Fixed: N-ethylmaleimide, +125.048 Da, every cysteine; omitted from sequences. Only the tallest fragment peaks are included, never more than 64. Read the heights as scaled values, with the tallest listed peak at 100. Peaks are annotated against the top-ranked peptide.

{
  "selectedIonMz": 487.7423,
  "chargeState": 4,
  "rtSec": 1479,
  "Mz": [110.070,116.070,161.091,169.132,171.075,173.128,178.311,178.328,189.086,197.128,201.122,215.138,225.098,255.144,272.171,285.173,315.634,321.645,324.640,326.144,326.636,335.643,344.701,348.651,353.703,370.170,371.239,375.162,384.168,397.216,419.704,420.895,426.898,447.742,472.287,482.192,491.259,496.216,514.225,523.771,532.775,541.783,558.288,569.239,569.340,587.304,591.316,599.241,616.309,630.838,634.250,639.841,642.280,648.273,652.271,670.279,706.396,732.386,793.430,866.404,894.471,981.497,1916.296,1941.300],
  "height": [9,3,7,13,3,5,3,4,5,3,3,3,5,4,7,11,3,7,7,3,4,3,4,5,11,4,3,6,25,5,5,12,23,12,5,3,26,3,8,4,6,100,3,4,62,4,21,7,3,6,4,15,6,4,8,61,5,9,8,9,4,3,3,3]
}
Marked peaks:
* 272.171 = y2+
* 371.239 = y3+
* 472.287 = y4+
* 569.340 = y5+
* 285.173 = y5++
* 706.396 = y6+
* 353.703 = y6++
* 793.430 = y7+
* 397.216 = y7++
* 894.471 = y8+
* 447.742 = y8++
* 491.259 = y9++
* 541.783 = y10++
* 591.316 = y11++
* 639.841 = y12++
* 426.898 = y12+++
* 558.288 = y16+++
* 616.309 = y18+++
* 189.086 = b2+
* 599.241 = b6+
* 670.279 = b7+
* 335.643 = b7++
* 384.168 = b8++
* 866.404 = b9+
* 255.144 = y2-NH3+
* 344.701 = y6-H2O++
* 532.775 = y10-H2O++
* 630.838 = y12-H2O++
* 171.075 = b2-H2O+
* 652.271 = b7-H2O+
* 326.636 = b7-H2O++
* 375.162 = b8-H2O++
* 161.091 = a2+
* 642.280 = a7+
* 169.132 = internal PV-CO
* 173.128 = internal VT-CO
* 197.128 = internal PV
* 201.122 = internal VT
* 225.098 = internal SH
* 326.144 = internal TSH
* 110.070 = immonium H
Ranking:
  TSSHEGAPVTSTSHPTVPR - near certain
Formula: C81H130N26O30; Theoretical neutral mass: 1946.9446 Da; Error: -2.3 ppm; Matched intensity: 83%; Cleavages seen: 15 of 18; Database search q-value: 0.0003; Species: Rhodotorula toruloides; Residues the ladder does not order: H4-G6, P18-R19

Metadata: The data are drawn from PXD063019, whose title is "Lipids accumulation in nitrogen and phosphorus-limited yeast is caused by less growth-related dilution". The study's record names Yarrowia lipolytica and Rhodotorula toruloides. Sample conditions: strain: IFO0880; material: cells; method: label-free data-dependent acquisition, Orbitrap Fusion Lumos. Digestion enzyme: trypsin. Fragmentation | HCD.